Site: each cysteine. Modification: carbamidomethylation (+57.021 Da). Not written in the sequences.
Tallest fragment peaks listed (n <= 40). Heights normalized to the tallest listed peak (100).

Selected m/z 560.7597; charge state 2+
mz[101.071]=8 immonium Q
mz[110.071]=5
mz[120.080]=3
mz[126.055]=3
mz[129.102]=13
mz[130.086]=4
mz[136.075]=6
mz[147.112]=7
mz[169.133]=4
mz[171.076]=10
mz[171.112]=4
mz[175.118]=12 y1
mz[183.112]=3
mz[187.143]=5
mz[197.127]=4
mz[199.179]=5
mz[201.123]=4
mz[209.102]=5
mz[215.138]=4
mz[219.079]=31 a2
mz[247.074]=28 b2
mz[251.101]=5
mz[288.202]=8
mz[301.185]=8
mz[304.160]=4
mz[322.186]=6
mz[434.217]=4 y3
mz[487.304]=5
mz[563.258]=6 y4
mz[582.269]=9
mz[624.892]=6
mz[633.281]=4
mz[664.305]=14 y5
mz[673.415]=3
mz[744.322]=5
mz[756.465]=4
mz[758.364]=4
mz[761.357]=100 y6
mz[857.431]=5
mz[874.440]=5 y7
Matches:
  DMIPTEMQR (firm)
Precursor error: -0.4 ppm
Protein: Rho guanine nucleotide exchange factor 1 (ARHGEF1, Q92888)
Location: 556-564
Taxon: Homo sapiens

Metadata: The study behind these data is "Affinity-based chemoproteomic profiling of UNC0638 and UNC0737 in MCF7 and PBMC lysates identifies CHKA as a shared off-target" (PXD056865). Sample origin: Homo sapiens. The sample: strain: peripheral blood mononuclear cells; material: whole cell lysate; extract: affinity pull-down on immobilised UNC0965 (biotinylated UNC0638). Cleaved with trypsin. Spectra from Q Exactive. The peak lists were processed by MaxQuant, which moves fragments of known charge to their 1+ m/z.